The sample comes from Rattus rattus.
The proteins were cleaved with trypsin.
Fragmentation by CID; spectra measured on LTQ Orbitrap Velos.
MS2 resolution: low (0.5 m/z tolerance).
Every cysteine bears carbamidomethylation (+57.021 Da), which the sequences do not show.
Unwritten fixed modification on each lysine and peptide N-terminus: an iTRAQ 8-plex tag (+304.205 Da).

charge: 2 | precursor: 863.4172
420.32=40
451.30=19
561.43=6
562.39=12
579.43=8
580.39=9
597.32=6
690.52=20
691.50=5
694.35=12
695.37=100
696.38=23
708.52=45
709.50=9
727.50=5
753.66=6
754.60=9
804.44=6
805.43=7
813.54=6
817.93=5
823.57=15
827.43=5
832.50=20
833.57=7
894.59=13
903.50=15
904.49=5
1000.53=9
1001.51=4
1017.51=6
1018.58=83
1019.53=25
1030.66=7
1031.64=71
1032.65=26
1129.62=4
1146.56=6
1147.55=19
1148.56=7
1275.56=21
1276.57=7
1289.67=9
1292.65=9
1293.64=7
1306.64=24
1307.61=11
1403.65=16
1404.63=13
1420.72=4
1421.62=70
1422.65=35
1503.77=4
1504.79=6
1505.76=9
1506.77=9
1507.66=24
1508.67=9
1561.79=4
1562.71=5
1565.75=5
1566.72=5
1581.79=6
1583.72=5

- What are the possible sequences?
  DCDHADEQK 99%

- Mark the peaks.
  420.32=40 b1
451.30=19 y1
561.43=6 y2-H2O
562.39=12 b2-H2O
579.43=8 y2
580.39=9 b2
597.32=6 ?
690.52=20 y3-H2O
691.50=5 ?
694.35=12 ?
695.37=100 b3
696.38=23 b3 iso1
708.52=45 y3
709.50=9 y3 iso1
727.50=5 ?
753.66=6 ?
754.60=9 ?
804.44=6 a4
805.43=7 ?
813.54=6 ?
817.93=5 ?
823.57=15 y4
827.43=5 ?
832.50=20 b4
833.57=7 b4 iso1
894.59=13 y5
903.50=15 b5
904.49=5 b5 iso1
1000.53=9 b6-H2O
1001.51=4 ?
1017.51=6 ?
1018.58=83 b6
1019.53=25 b6 iso1
1030.66=7 ?
1031.64=71 y6
1032.65=26 y6 iso1
1129.62=4 ?
1146.56=6 y7
1147.55=19 b7
1148.56=7 b7 iso1
1275.56=21 b8
1276.57=7 b8 iso1
1289.67=9 y8-NH3
1292.65=9 ?
1293.64=7 ?
1306.64=24 y8
1307.61=11 y8 iso1
1403.65=16 ?
1404.63=13 ?
1420.72=4 ?
1421.62=70 ?
1422.65=35 ?
1503.77=4 ?
1504.79=6 ?
1505.76=9 ?
1506.77=9 ?
1507.66=24 ?
1508.67=9 ?
1561.79=4 ?
1562.71=5 ?
1565.75=5 ?
1566.72=5 ?
1581.79=6 ?
1583.72=5 ?

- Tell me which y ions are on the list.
  y1, y2, y3, y4, y5, y6, y7 and y8.

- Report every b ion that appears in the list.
  b1, b2, b3, b4, b5, b6, b7 and b8.

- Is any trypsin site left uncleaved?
  Count: 0.